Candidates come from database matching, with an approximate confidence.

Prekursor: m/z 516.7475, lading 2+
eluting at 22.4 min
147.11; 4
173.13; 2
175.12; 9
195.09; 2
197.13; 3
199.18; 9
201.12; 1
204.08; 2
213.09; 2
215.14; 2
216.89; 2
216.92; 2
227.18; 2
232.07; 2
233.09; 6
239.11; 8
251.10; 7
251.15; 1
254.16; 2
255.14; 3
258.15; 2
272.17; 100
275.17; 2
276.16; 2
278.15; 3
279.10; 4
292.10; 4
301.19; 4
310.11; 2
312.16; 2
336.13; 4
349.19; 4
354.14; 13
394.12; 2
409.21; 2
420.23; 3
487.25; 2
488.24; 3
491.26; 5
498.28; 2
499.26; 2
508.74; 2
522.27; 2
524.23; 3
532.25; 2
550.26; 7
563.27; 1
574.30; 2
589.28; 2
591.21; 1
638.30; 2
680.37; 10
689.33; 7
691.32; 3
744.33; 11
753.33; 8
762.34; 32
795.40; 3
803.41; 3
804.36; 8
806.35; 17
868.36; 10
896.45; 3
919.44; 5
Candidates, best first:
1. ETDSLDAPGK, 0.65
Observed mass: 1031.480 Da
Annotated peaks: y1 147.11 | b2-H2O 213.09 | y3 301.19 | y5 487.25 | b9-H2O 868.36
Apparently also in the isolation window: HTDPVPDPR [z=2] - y1 175.12 | b2 239.11 | y2 272.17 | b3 354.14 | b5 550.26 | y6 680.37 | b7 762.34 | y7 795.40 | y8 896.45

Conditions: Material from Bos taurus was analysed. Sample details: material: testes parenchyma. The protease used was trypsin. The measurements used Q Exactive as the mass spectrometer and HCD for fragmentation.